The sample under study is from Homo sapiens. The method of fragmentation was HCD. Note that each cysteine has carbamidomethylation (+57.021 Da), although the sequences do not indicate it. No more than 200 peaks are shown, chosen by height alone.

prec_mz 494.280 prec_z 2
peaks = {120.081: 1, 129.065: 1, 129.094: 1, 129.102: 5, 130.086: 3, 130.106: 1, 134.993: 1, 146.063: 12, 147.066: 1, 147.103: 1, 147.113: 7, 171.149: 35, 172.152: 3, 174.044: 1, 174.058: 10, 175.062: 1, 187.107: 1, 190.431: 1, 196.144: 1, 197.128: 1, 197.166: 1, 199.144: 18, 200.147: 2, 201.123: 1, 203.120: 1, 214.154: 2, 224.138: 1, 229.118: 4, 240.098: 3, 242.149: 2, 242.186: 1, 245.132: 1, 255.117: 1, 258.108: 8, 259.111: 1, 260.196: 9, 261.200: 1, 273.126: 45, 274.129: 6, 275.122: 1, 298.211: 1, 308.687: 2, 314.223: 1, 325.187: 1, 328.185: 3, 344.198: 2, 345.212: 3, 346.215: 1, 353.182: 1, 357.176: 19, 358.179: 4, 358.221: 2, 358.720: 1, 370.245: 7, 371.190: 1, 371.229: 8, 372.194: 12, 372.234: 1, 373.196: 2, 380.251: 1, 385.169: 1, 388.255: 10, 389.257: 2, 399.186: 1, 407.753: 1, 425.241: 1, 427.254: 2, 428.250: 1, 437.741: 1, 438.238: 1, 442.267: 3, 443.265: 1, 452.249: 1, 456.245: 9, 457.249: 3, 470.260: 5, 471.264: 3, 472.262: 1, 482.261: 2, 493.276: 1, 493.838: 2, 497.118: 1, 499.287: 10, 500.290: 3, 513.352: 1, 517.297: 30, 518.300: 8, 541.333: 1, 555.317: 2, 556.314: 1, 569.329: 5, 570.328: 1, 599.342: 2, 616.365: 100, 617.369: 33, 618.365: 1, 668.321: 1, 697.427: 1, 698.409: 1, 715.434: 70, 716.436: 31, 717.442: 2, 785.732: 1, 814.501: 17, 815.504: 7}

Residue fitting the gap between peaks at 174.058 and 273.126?
Here the gap is 99.068, a match for valine (V) with its residue mass of 99.068.

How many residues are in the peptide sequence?
The peptide has 8 residues.

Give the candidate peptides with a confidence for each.
(+42.01)-MVVVEQIK
Assignment confidence: confident
Alternative assignments: none found

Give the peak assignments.
129.102 -> y1-H2O; 130.086 -> y1-NH3; 130.106 -> y1-H2O M+1; 146.063 -> a1; 147.066 -> a1 M+1; 147.113 -> y1; 171.149 -> internal VV-CO; 172.152 -> internal VV-CO M+1; 174.058 -> b1; 175.062 -> b1 M+1; 199.144 -> internal VV; 200.147 -> internal VV M+1; 201.123 -> internal VE-CO; 214.154 -> internal QI-CO; 229.118 -> internal VE; 240.098 -> internal EQ-H2O; 242.149 -> internal QI; 242.186 -> y2-H2O; 245.132 -> a2; 255.117 -> b2-H2O; 258.108 -> internal EQ; 259.111 -> internal EQ M+1; 260.196 -> y2; 261.200 -> y2 M+1; 273.126 -> b2; 274.129 -> b2 M+1; 298.211 -> internal VVV; 308.687 -> y5^2+; 328.185 -> internal VVE; 344.198 -> a3; 353.182 -> internal EQI-H2O; 357.176 -> internal VEQ; 358.179 -> internal VEQ M+1; 358.221 -> y6^2+; 358.720 -> y6^2+ M+1; 370.245 -> y3-H2O; 371.190 -> internal EQI; 371.229 -> y3-NH3; 372.194 -> b3; 372.234 -> y3-NH3 M+1; 373.196 -> b3 M+1; 388.255 -> y3; 389.257 -> y3 M+1; 407.753 -> y7^2+; 427.254 -> internal VVVE; 456.245 -> internal VVEQ; 457.249 -> internal VVEQ M+1; 470.260 -> internal VEQI; 471.264 -> internal VEQI M+1; 499.287 -> y4-H2O; 500.290 -> y4-H2O M+1; 517.297 -> y4; 518.300 -> y4 M+1; 599.342 -> y5-NH3; 616.365 -> y5; 617.369 -> y5 M+1; 697.427 -> y6-H2O; 698.409 -> y6-NH3; 715.434 -> y6; 716.436 -> y6 M+1; 717.442 -> y6 M+2; 814.501 -> y7; 815.504 -> y7 M+1